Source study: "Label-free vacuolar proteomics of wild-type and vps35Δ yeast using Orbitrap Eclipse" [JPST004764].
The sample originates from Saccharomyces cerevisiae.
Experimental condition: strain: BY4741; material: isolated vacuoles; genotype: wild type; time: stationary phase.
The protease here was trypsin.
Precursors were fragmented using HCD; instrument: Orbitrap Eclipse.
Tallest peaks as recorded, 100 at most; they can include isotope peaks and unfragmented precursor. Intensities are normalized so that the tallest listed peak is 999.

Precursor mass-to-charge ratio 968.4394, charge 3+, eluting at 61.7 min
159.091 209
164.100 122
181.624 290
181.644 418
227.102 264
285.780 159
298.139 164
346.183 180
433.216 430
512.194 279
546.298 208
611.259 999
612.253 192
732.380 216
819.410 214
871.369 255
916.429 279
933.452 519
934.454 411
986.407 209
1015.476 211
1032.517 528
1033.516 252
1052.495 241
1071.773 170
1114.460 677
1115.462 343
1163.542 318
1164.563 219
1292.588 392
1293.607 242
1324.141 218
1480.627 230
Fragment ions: y3 at 346.183 | y4 at 433.216 | y5 at 546.298 | y6 at 732.380 | y7 at 819.410 | y8 at 933.452 | y9 at 1032.517 | y10 at 1163.542 | y11 at 1292.588 | b5 at 512.194 | b6 at 611.259 | b8 at 871.369 | b9 at 986.407 | b10 at 1114.460 | y8-NH3 at 916.429 | y9-NH3 at 1015.476 | b14-H2O at 1480.627 | int. PE at 227.102 | int. PEA at 298.139 | W immonium at 159.091 | y8 iso1 at 934.454 | y9 iso1 at 1033.516 | b10 iso1 at 1115.462
Best hit: DAGHMVPYDQPEASLEMVNSWISGNR, firm
Modifications: none
Elemental formula: C124H187N35O42S2
Theoretical neutral mass: 2902.3014 Da
Protein match: Vacuolar serine-type carboxypeptidase ATG42 (ATG42, P38109)
Protein positions: 471-496
Species: Saccharomyces cerevisiae
Neutral mass: 2902.296 Da